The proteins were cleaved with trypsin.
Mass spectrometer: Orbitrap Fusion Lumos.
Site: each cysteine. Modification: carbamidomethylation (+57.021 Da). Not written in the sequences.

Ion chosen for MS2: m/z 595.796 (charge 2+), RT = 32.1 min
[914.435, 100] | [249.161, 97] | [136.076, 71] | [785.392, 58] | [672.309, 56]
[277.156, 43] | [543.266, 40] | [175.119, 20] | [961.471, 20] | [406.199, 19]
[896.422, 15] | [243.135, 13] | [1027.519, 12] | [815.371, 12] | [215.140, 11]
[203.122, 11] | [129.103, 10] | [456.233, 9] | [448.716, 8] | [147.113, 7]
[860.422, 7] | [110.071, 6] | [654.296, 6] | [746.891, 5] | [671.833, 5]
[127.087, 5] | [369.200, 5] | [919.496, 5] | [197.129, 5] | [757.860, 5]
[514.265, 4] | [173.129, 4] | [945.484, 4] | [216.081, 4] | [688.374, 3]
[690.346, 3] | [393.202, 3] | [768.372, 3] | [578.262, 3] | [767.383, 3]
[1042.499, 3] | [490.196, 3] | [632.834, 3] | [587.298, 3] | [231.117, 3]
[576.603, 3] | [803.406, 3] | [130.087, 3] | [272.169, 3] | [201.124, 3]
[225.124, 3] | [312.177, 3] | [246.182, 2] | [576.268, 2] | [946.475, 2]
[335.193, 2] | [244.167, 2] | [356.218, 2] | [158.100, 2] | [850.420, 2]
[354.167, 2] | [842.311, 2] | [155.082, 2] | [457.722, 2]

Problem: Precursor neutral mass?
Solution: From (m/z − 1.00728) × 2 we get 1189.577 Da.

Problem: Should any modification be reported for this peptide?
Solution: No, none to report.

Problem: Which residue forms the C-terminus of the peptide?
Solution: Arginine [R].

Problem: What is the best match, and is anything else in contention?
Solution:
1. YLELESSGHR	confident

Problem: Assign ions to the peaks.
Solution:
110.071	imm(H)
136.076	imm(Y)
175.119	y1
215.140	int. LE-CO
225.124	int. LE-H2O
243.135	int. LE
249.161	a2
277.156	b2
312.177	y2
356.218	int. LEL
369.200	y3
393.202	y7^2
406.199	b3
448.716	y8-H2O^2
456.233	y4
457.722	y8^2
514.265	y9^2
543.266	y5
654.296	y6-H2O
672.309	y6
767.383	y7-H2O
768.372	y7-NH3
785.392	y7
896.422	y8-H2O
914.435	y8
1027.519	y9

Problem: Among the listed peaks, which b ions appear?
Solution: b2 and b3.

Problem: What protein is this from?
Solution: Protein kinase C-binding protein NELL2 (NELL2, A0A6J2D7Q8), residues 113 to 122.

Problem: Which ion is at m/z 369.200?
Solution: m/z 369.200: y3, the last 3 residues (GHR), charge 1+.